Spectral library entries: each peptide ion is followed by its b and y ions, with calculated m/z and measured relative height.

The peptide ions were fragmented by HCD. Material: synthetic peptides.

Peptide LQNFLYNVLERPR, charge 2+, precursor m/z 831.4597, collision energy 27
175.119 [33] = y1
242.150 [66] = b2
272.172 [51] = y2
428.273 [100] = y3
653.867 [40] = y10++
710.888 [60] = y11++
774.918 [43] = y12++
1234.647 [38] = b10
1420.770 [58] = y11

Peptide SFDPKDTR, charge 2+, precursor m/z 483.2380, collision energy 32
175.119 [11] = y1
235.108 [29] = b2
276.167 [94] = y2
308.674 [100] = y5++
350.135 [18] = b3
366.188 [5] = y6++
391.194 [13] = y3
439.722 [4] = y7++
519.289 [9] = y4
616.341 [93] = y5
690.309 [16] = b6
731.368 [27] = y6

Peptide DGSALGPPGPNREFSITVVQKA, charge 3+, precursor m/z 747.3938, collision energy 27
173.056 [3] = b2
218.150 [10] = y2
260.088 [12] = b3
331.125 [20] = b4
346.208 [5] = y3
444.209 [10] = b5
445.277 [5] = y4
501.230 [7] = b6
544.345 [2] = y5
598.283 [1] = b7
624.802 [1] = b13++
645.393 [4] = y6
744.912 [3] = y13++
758.477 [1] = y7
773.423 [3] = y14++
821.949 [15] = y15++
870.476 [74] = y16++
898.986 [100] = y17++
955.528 [25] = y18++
991.047 [6] = y19++
1034.563 [1] = y20++

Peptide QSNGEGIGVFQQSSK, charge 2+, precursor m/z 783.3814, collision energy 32
147.113 [7] = y1
216.098 [17] = b2
234.145 [11] = y2
321.177 [25] = y3
330.141 [4] = b3
387.162 [4] = b4
449.235 [23] = y4
497.272 [1] = y9++
516.205 [4] = b5
573.226 [2] = b6
577.294 [21] = y5
686.310 [2] = b7
724.362 [58] = y6
743.332 [1] = b8
823.431 [11] = y7
842.400 [1] = b9
880.452 [100] = y8
989.469 [1] = b10
993.536 [13] = y9
1050.558 [44] = y10
1117.527 [1] = b11
1179.600 [6] = y11
1236.622 [11] = y12
1332.618 [1] = b13
1350.665 [7] = y13
1419.650 [1] = b14
1437.697 [3] = y14

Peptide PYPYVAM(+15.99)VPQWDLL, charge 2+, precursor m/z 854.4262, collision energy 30
132.102 [5] = y1
245.186 [35] = y2
261.123 [54] = b2
358.176 [8] = b3
521.239 [29] = b4
546.292 [7] = y4
620.308 [33] = b5
674.351 [3] = y5
691.345 [30] = b6
771.404 [73] = y6
838.380 [56] = b7
870.472 [8] = y7
937.449 [100] = b8
1162.560 [21] = b10
1463.666 [8] = b12

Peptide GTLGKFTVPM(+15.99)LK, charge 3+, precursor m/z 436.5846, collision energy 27
147.113 [3] = y1
159.076 [10] = b2
252.646 [17] = y4++
260.197 [3] = y2
302.180 [1] = y5++
329.182 [1] = b4
352.704 [1] = y6++
353.200 [1] = b7++
407.232 [3] = y3
457.277 [2] = b5
490.286 [5] = y8++
504.285 [100] = y4
518.797 [16] = y9++
575.339 [29] = y10++
603.353 [7] = y5
604.345 [6] = b6
704.401 [10] = y6
705.393 [33] = b7
804.461 [2] = b8
851.470 [14] = y7

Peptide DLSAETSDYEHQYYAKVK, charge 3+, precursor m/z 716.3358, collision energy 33
147.113 [35] = y1
229.118 [100] = b2
246.181 [46] = y2
316.150 [25] = b3
374.276 [27] = y3
445.313 [17] = y4
518.782 [18] = y8++
583.304 [6] = y9++
608.377 [22] = y5
664.835 [24] = y10++
722.349 [14] = y11++
765.865 [43] = y12++
771.440 [22] = y6
816.389 [81] = y13++
880.910 [42] = y14++
899.499 [19] = y7
916.429 [39] = y15++
959.945 [86] = y16++
1036.557 [27] = y8
1165.600 [21] = y9
1328.663 [11] = y10
1443.690 [7] = y11
1530.722 [10] = y12
1631.770 [7] = y13

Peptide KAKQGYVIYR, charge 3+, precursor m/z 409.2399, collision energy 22
175.119 [7] = y1
200.139 [7] = b2
226.137 [7] = y3++
275.671 [10] = y4++
338.182 [35] = y2
338.692 [12] = b6++
357.203 [5] = y5++
388.227 [26] = b7++
451.266 [100] = y3
456.293 [2] = b4
513.314 [2] = b5
513.790 [9] = y8++
549.309 [49] = y9++
550.335 [61] = y4
676.378 [12] = b6
713.398 [6] = y5
770.420 [9] = y6
775.446 [7] = b7
898.478 [6] = y7

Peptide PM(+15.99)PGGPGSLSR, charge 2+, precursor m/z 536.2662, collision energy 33
175.119 [4] = y1
245.095 [51] = b2
262.151 [1] = y2
337.185 [1] = y7++
399.170 [1] = b4
414.222 [16] = y9++
487.740 [7] = y10++
616.341 [5] = y6
673.363 [4] = y7
730.384 [5] = y8
827.437 [100] = y9
974.472 [2] = y10

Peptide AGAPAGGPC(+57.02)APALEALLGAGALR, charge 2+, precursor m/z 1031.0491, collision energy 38
129.066 [3] = b2
175.119 [12] = y1
200.103 [5] = b3
288.203 [3] = y2
297.156 [10] = b4
359.240 [3] = y3
368.193 [3] = b5
416.262 [8] = y4
425.214 [2] = b6
487.299 [6] = y5
544.320 [20] = y6
657.404 [13] = y7
739.319 [4] = b9
770.488 [8] = y8
810.356 [2] = b10
841.525 [20] = y9
931.501 [2] = y20++
970.568 [15] = y10
1083.652 [10] = y11
1154.689 [8] = y12
1251.742 [100] = y13
1322.779 [17] = y14
1482.810 [6] = y15
1579.862 [15] = y16
1636.884 [9] = y17
1693.905 [9] = y18
1764.943 [5] = y19

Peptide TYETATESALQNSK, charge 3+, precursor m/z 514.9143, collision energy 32
147.113 [49] = y1
234.145 [18] = y2
265.118 [74] = b2
295.169 [20] = y5++
348.188 [46] = y3
394.161 [31] = b3
476.246 [74] = y4
495.209 [21] = b4
566.246 [17] = b5
575.291 [12] = y11++
589.330 [100] = y5
660.367 [51] = y6
747.400 [88] = y7
876.442 [23] = y8